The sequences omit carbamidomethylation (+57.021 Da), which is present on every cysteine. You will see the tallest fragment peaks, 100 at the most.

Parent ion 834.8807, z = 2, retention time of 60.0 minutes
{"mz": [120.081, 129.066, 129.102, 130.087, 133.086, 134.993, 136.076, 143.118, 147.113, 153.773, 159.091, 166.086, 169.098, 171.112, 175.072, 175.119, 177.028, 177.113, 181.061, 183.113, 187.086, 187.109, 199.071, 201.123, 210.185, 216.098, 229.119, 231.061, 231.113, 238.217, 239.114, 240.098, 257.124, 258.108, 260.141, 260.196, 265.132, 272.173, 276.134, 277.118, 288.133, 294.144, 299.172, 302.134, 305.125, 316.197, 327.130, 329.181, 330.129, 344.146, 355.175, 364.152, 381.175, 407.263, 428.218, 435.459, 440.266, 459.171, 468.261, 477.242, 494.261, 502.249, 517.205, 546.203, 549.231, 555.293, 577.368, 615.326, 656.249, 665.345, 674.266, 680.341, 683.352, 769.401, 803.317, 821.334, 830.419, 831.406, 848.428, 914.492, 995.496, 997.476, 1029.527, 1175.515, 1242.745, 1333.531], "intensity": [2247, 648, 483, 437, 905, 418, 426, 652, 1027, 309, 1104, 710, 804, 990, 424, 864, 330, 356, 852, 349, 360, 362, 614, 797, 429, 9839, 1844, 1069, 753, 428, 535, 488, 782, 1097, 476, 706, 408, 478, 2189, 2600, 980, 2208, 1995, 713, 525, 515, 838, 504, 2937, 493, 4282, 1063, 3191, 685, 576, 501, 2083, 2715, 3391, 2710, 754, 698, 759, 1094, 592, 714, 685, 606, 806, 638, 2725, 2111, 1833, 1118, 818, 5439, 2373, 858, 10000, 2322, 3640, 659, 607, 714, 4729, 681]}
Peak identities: 166.086 -> y(1) +F, 294.144 -> y(2) +Q, 381.175 -> y(3) +S, 494.261 -> y(4) +I, 680.341 -> y(5) +W, 848.428 -> y(7) +PA, 995.496 -> y(8) +F, 231.061 -> b(2) +DD, 330.129 -> b(3) +V, 459.171 -> b(4) +E, 546.203 -> b(5) +S, 674.266 -> b(6) +Q, 821.334 -> b(7) +F, 276.134 -> y(2)-H2O, 277.118 -> y(2)-NH3, 364.152 -> y(3)-NH3, 830.419 -> y(7)-H2O, 831.406 -> y(7)-NH3, 656.249 -> b(6)-H2O, 803.317 -> b(7)-H2O, 302.134 -> a(3), 169.098 -> int PA, 183.113 -> int IS-H2O, 201.123 -> int IS, 216.098 -> int SQ, 229.119 -> int VE, 329.181 -> int ISQ, 344.146 -> int DVE, 355.175 -> int PAW, 468.261 -> int PAWI, 555.293 -> int PAWIS, 683.352 -> int PAWISQ, 120.081 -> imm F, 159.091 -> imm W
Shortlist:
1. DDVESQFPAWISQF | near certain
Modified residues: none
Chemical formula: C77H105N17O25
Mass error: +0.1 ppm
Bonds covered: 11 of 13
Source protein: SUN domain-containing protein 2 (SUN2, Q9UH99)
Protein's organism: Homo sapiens
Neutral mass: 1667.747 Da

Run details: The sample is from Homo sapiens. The experiment used HCD for fragmentation.